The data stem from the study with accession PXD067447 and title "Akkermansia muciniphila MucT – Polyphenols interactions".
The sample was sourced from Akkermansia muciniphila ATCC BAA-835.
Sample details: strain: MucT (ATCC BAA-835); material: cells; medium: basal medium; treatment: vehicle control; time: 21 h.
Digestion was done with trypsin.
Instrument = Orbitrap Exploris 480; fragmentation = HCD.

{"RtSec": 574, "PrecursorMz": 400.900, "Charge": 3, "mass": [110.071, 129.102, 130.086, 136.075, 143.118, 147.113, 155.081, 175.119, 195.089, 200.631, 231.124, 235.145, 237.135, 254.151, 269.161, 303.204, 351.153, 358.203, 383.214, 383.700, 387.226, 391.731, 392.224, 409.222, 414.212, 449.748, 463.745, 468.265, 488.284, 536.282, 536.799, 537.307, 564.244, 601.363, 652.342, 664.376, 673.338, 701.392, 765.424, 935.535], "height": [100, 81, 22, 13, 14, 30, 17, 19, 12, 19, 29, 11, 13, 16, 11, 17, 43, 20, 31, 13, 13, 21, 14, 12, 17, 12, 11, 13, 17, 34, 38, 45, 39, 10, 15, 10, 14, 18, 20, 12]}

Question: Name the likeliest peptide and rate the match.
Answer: KHGLLDHPGVK (prob. 99%)

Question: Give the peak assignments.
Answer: 147.113 (y1 +K) | 303.204 (y3 +GV) | 200.631 (y4++ +P) | 269.161 (y5++ +H) | 652.342 (y6 +D) | 765.424 (y7 +L) | 383.214 (y7++) | 935.535 (y9 +GL) | 468.265 (y9++) | 536.799 (y10++ +H) | 358.203 (y10+++) | 664.376 (b6) | 449.748 (b8++ +HP) | 129.102 (y1-H2O) | 130.086 (y1-NH3) | 155.081 (internal PG) | 195.089 (internal HG) | 254.151 (internal PGV) | 110.071 (imm(H))